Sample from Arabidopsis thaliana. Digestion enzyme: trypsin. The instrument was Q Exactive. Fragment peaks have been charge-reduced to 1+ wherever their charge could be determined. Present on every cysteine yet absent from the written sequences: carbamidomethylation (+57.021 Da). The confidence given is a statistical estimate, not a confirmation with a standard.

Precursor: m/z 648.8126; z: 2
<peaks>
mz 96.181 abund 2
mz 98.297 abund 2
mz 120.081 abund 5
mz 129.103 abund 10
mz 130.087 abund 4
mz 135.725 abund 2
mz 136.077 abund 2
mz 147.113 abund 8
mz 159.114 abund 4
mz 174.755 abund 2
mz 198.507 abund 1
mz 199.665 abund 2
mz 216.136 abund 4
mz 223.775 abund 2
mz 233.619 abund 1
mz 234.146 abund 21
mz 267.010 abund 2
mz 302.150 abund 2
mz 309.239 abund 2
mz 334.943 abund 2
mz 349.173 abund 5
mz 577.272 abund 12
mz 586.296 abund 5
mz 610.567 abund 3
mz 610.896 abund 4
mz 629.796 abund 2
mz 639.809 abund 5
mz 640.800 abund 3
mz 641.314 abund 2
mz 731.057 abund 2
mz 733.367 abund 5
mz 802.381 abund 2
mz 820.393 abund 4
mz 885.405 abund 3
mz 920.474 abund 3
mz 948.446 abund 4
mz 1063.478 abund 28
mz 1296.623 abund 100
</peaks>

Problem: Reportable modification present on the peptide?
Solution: No reportable modification.

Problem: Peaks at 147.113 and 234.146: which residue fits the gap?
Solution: With a residue mass of 87.032, serine (S) matches the gap of 87.033.

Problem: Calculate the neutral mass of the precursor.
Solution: Applying (m/z − 1.00728) × 2 yields 1295.611 Da.

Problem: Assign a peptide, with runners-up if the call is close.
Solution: SVRNEFSQDSK (near certain)

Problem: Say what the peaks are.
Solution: 120.08 immonium F, 129.10 y1-H2O+, 130.09 y1-NH3+, 147.11 y1+, 159.11 a2+, 216.14 y2-H2O+, 234.15 y2+, 349.17 y3+, 586.30 b5+, 639.81 precursor-H2O++, 733.37 b6+, 802.38 b7-H2O+, 820.39 b7+, 948.45 b8+, 1063.48 b9+, 1296.62 precursor+

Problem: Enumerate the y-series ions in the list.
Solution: y1, y2 and y3.

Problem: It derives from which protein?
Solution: Rhodanese-like domain-containing protein 9, chloroplastic (STR9, O48529), residues 130 to 140.

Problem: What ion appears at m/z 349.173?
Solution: That peak, m/z 349.173, is y3+: the last 3 residues (DSK), charge 1+.